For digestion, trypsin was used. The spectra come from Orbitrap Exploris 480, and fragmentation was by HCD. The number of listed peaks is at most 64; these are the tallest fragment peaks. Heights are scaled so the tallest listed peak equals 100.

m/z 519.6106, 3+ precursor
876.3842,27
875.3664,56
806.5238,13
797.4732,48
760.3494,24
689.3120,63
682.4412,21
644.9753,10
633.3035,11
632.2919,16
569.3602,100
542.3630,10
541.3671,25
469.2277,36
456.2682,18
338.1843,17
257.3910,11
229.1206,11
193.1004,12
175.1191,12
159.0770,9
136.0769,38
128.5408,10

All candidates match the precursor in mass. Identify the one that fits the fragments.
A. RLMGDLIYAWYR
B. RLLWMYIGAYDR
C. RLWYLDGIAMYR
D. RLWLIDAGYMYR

The answer is D. Totals of matched b and y ions: 2 for A, 2 for B, 4 for C and 11 for D.

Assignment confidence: near certain
Identified fragments: imm Y (136.0769) | y1 (175.1191) | ID internal (229.1206) | y2 (338.1843) | b3 (456.2682) | y3 (469.2277) | a4 (541.3671) | b4 (569.3602) | y4 (632.2919) | b5 (682.4412) | y5 (689.3120) | y6 (760.3494) | b6 (797.4732) | y7 (875.3664)